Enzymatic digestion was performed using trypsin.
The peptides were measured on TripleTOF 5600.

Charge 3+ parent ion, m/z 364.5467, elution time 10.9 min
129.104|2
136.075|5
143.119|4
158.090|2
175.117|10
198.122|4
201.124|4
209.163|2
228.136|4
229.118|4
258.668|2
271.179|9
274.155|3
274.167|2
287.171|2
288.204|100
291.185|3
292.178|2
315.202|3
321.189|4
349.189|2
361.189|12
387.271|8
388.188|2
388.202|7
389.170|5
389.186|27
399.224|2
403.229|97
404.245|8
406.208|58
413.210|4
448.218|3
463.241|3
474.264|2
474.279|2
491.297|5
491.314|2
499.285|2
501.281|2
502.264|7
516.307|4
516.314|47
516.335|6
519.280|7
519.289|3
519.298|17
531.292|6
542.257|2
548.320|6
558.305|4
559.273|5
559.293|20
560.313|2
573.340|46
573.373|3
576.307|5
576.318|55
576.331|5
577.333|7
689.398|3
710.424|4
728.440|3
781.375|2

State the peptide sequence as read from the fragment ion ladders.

Neutral mass 1090.618 Da (precursor m/z 364.5467, 3+).

For the y series, read from the C-terminus and start from water plus a proton (19.018):
y1 175.117: +156.099 = R
y2 288.204: +113.087 = L/I
y3 403.229: +115.025 = D
y4 516.314: +113.085 = L/I
y5 573.340: +57.026 = G
From the last y ion to the intact peptide (MH+): 518.29 = a gap (residues unknown)

In the b series, reading runs from the N-terminus and begins at a proton (1.007):
b 406.208: +405.201 = a gap (residues unknown)
b 519.289: +113.081 = L/I
b 576.318: +57.029 = G
b 689.398: +113.080 = L/I
Gap between the last b ion and the whole peptide (MH+, less water): 384.22 = a gap (residues unknown)

So far the sequence reads [405.201 Da]LGLDLR, with masses in place of the unread parts. Any L could be I.

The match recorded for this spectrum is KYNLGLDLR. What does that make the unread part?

405.201 Da is KYN, whose residues add up to 405.201.
Whole peptide: calculated 1090.613 Da, measured 1090.618.

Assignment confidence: 0.99
Fragment matches: 136.075 = imm Y, 158.090 = y1-NH3, 175.117 = y1, 201.124 = int. LD-CO, 228.136 = int. NL, 229.118 = int. LD, 271.179 = y2-NH3, 274.155 = b2-H2O, 287.171 = y5^2, 288.204 = y2, 388.202 = b3-H2O, 389.186 = b3-NH3, 399.224 = int. LGLD, 403.229 = y3, 406.208 = b3, 448.218 = int. YNLG, 491.297 = a4, 499.285 = y4-NH3, 501.281 = b4-H2O, 502.264 = b4-NH3, 516.314 = y4, 519.289 = b4, 548.320 = a5, 558.305 = b5-H2O, 559.293 = b5-NH3, 573.340 = y5, 576.318 = b5, 689.398 = b6